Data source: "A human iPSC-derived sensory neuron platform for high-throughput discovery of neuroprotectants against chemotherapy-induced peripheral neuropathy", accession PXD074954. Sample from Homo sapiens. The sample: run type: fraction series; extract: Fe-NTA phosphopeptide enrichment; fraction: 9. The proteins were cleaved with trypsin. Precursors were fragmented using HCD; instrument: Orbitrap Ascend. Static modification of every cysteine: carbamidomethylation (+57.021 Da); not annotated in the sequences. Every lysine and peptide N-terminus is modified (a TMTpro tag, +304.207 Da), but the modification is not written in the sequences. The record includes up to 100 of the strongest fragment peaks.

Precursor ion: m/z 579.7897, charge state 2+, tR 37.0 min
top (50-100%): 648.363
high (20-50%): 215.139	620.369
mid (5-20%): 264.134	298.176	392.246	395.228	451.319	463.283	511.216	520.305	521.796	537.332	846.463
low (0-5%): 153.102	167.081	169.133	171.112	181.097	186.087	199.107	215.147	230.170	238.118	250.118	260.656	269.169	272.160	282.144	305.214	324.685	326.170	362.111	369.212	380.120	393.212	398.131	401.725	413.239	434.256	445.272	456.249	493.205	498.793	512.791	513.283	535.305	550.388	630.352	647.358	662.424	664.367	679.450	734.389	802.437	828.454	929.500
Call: SAGQPTT[Phospho]L, 0.98
Modified residues: phosphorylation on T7
Calculated monoisotopic mass: 1157.5654 Da
Mass error: -0.5 ppm
Share of listed intensity explained: 63%
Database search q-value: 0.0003
Source protein: LIM and calponin homology domains-containing protein 1 (LIMCH1, Q9UPQ0)
Taxon: Homo sapiens
Fragment annotation: b4 = 648.36; y2-H3PO4 = 215.14; a4 = 620.37; b3 = 520.31; y4 = 511.22; b2 = 463.28; b1 = 392.25; b6 = 846.46; b7-H3PO4 = 929.50; internal PTT[Phospho] = 380.12; internal PT-CO = 171.11; internal PT = 199.11; internal PT-H2O = 181.10; internal GQ = 186.09; b2-H2O = 445.27; b4-H2O = 630.35; tag ion = 305.21; b6-H2O = 828.45; y4-H3PO4 = 413.24; y4-H2O = 493.21; internal PTT[Phospho]-H2O = 362.11